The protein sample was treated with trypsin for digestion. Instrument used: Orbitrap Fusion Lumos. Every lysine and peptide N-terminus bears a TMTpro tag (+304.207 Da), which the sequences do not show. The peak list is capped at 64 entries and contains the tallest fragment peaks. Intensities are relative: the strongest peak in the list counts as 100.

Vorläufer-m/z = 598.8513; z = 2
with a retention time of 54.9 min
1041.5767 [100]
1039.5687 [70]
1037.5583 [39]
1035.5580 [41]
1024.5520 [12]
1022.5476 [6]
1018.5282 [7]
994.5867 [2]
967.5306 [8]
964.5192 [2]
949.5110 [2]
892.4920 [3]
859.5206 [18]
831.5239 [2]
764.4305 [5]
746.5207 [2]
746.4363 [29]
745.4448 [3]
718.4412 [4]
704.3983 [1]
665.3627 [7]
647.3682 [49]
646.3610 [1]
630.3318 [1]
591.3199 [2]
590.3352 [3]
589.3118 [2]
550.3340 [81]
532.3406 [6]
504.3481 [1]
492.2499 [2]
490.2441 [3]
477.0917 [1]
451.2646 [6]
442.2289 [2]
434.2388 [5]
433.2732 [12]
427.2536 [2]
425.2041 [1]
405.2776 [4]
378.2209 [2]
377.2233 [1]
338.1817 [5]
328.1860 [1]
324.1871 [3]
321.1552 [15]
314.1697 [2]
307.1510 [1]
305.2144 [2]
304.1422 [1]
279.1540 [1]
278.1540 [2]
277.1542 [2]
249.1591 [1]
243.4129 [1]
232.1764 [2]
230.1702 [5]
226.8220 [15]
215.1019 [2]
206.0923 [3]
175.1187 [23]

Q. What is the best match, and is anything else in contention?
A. QVDVLYR (high)

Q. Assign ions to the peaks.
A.
* 175.1187 = y1
* 215.1019 = internal-VD
* 249.1591 = internal-LY-CO
* 277.1542 = internal-LY
* 305.2144 = cleaved tag
* 314.1697 = internal-VDV
* 321.1552 = y2-NH3
* 328.1860 = internal-DVL
* 338.1817 = y2
* 405.2776 = a1
* 427.2536 = internal-VDVL
* 433.2732 = b1
* 434.2388 = y3-NH3
* 451.2646 = y3
* 504.3481 = a2
* 532.3406 = b2
* 550.3340 = y4
* 590.3352 = parent-NH3++
* 647.3682 = b3
* 665.3627 = y5
* 718.4412 = a4
* 746.4363 = b4
* 764.4305 = y6
* 831.5239 = a5
* 859.5206 = b5